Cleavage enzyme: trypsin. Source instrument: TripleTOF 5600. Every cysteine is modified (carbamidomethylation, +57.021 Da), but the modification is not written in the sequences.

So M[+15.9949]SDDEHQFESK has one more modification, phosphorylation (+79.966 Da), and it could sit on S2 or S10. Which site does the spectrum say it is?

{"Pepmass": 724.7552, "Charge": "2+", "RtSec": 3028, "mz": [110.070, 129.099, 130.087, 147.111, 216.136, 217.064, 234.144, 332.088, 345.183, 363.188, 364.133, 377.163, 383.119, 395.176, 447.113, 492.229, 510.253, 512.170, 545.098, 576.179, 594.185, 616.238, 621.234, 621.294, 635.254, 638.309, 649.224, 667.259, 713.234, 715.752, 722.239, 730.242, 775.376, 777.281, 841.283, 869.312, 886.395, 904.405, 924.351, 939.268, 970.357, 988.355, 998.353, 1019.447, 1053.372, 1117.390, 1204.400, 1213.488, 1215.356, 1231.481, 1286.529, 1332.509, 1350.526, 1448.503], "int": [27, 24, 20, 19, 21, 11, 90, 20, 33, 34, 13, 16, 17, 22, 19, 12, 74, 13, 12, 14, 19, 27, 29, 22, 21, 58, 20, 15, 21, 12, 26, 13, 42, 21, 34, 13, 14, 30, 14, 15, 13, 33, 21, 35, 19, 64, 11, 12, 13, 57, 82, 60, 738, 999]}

The evidence from y2 at 234.144, y4 at 510.253 and y5 at 638.309 fits S2 and not S10. The peptide is M[+15.9949]S[+79.9663]DDEHQFESK, with the modification on S2.

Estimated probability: 99%
Fragment matches:
110.07 → imm. H
130.09 → y1-NH3
147.11 → y1
216.14 → y2-H2O
217.06 → b2-H3PO4
234.14 → y2
332.09 → b3-H3PO4
345.18 → y3-H2O
363.19 → y3
447.11 → b4-H3PO4
510.25 → y4
545.10 → b4
621.29 → y5-NH3
638.31 → y5
715.75 → parent-H2O++
775.38 → y6
841.28 → b7-H3PO4
886.40 → y7-H2O
904.41 → y7
939.27 → b7
988.36 → b8-H3PO4
1019.45 → y8
1117.39 → b9-H3PO4
1204.40 → b10-H3PO4
1215.36 → b9
1448.50 → parent